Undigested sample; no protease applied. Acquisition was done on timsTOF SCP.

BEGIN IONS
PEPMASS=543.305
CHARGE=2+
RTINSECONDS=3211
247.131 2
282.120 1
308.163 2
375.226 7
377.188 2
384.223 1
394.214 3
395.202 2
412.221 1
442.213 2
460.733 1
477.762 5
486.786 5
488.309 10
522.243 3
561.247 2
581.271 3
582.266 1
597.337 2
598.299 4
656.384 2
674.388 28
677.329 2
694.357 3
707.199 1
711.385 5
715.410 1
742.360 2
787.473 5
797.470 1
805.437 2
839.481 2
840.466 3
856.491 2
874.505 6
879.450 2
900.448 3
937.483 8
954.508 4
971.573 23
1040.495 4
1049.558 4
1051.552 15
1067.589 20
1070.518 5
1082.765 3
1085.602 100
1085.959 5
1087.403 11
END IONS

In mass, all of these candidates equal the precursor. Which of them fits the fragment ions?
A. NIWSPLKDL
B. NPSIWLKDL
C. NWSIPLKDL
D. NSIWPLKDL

Option B: NPSIWLKDL.

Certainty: almost certain, 99%
Assigned peaks: y2 (247.131) | y3 (375.226) | a4 (384.223) | b4-H2O (394.214) | b4 (412.221) | b8++ (477.762) | y4 (488.309) | b5-NH3 (581.271) | b5-NH3 13C (582.266) | internal PSIWL (597.337) | b5 (598.299) | y5-H2O (656.384) | y5 (674.388) | b6-NH3 (694.357) | b6 (711.385) | y6 (787.473) | b7 (839.481) | y7-H2O (856.491) | y7 (874.505) | b8-NH3 (937.483) | b8 (954.508) | precursor (1085.602)